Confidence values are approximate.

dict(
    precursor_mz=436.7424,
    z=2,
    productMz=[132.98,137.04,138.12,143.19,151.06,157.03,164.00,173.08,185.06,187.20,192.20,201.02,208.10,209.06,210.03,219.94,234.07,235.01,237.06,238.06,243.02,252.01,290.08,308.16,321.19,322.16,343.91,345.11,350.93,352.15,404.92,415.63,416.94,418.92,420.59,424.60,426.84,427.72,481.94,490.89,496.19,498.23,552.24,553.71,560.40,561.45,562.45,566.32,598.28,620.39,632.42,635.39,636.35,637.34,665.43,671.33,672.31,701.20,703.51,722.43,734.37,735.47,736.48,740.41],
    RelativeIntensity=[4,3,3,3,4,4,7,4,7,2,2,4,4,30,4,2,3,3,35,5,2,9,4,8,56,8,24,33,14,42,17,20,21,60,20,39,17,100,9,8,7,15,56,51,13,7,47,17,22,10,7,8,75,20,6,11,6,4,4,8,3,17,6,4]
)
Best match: HVAEDLGK(+4)
Confidence: 0.99
Other candidates: none found
Calculated mass: 871.4701 Da
Bonds covered: 6 of 7
Protein: Trifunctional enzyme subunit alpha, mitochondrial (HADHA, P40939)
Location: 598-605
Protein's organism: Homo sapiens
Measured neutral mass: 871.470 Da
Peak assignments: {"y1": 151.06, "y2": 208.10, "a2": 209.06, "b2": 237.06, "b3-H2O": 290.08, "b3": 308.16, "y3": 321.19, "parent-H2O++": 427.72, "b5": 552.24, "y6": 636.35, "y6 13C": 637.34, "b6": 665.43, "b7": 722.43, "y7": 735.47, "y7 13C": 736.48}

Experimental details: Sample origin: Homo sapiens. Sample conditions: strain: HEK293 Flp-In T-REx; material: GFP-Trap immunoprecipitate from whole-cell extract; treatment: doxycycline induction of GFP-tagged bait; time: 3 h induction; extract: SDS-PAGE gel slices, in-gel trypsin digest; mixed silac conditions: parental control cells (light), GFP-NHP2 (medium), GFP-GAR1 (heavy). enzyme=trypsin. The instrument in this experiment was LTQ Orbitrap Elite. Low-resolution MS/MS; allow 0.5 m/z on fragment masses.